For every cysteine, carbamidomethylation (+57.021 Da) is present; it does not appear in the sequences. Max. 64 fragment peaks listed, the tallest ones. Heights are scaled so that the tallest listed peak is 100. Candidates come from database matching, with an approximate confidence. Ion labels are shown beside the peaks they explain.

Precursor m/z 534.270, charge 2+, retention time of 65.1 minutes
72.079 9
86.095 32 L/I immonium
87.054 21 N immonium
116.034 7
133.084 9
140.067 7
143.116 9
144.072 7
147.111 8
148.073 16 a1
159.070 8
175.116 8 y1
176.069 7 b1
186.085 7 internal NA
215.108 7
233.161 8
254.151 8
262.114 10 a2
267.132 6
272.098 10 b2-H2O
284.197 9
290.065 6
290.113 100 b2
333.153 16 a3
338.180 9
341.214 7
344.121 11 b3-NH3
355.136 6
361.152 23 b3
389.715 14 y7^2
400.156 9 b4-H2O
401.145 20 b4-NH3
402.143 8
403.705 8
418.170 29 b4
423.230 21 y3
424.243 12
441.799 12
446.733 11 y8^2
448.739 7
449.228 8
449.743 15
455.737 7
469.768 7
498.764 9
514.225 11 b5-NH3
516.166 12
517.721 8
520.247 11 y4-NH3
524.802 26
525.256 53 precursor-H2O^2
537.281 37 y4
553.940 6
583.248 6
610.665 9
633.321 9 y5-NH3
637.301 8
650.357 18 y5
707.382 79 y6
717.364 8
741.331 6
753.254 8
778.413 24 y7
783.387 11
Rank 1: [Formyl]-FNAGLNFTR
Confidence: 0.90
PTMs: formylation on the N-terminus; Elemental formula: C48H70N14O14; Calculated mass: 1066.5196 Da; Explained intensity: 65%; Bond coverage: 7 of 8; Protein: Mitochondrial outer membrane protein porin of 36 kDa (L484_021090, W9R9M3); Neutral mass: 1066.525 Da; Residues whose order the peaks leave open: F7-T8

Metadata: This one is from Morus alba. Sample details: material: suspension culture cells; extract: total protein, phenol extraction, tryptic digest. Proteins were digested with trypsin. Acquisition: CID on 6550 iFunnel Q-TOF LC/MS.